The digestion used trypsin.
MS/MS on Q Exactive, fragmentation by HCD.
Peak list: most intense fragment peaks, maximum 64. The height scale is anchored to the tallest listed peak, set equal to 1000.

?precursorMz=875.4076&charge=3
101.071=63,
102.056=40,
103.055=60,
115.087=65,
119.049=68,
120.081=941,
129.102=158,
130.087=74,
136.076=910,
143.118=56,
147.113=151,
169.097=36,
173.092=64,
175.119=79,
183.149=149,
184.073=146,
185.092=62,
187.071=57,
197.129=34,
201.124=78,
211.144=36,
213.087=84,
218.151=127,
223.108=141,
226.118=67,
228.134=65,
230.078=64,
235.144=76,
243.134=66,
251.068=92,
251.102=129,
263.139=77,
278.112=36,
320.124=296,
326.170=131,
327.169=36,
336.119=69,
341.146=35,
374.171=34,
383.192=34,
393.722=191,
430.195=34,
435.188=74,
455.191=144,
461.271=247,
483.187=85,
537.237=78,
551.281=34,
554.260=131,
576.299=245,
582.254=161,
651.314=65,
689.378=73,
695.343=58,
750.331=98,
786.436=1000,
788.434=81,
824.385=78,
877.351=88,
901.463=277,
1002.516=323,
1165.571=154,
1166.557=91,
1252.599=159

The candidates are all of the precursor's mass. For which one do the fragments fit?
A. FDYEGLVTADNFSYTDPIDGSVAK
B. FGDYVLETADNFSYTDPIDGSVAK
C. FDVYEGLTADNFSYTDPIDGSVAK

B, sequence FGDYVLETADNFSYTDPIDGSVAK.

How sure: 99%
Marked peaks: 147.113 (y1), 218.151 (y2), 461.271 (y5), 576.299 (y6), 689.378 (y7), 786.436 (y8), 393.722 (y8^2), 901.463 (y9), 1002.516 (y10), 1165.571 (y11), 1252.599 (y12), 320.124 (b3), 483.187 (b4), 582.254 (b5), 695.343 (b6), 824.385 (b7), 129.102 (y1-H2O), 130.087 (y1-NH3), 201.124 (y2-NH3), 455.191 (a4), 554.260 (a5), 173.092 (int TA), 183.149 (int PI-CO), 185.092 (int DP-CO), 187.071 (int AD), 211.144 (int PI), 213.087 (int DP), 223.108 (int SY-CO), 230.078 (int DN), 235.144 (int YV-CO), 243.134 (int LE), 251.102 (int SY), 263.139 (int YV), 326.170 (int DPI), 336.119 (int GDY), 383.192 (int PIDG), 435.188 (int GDYV), 102.056 (imm E), 120.081 (imm F), 136.076 (imm Y)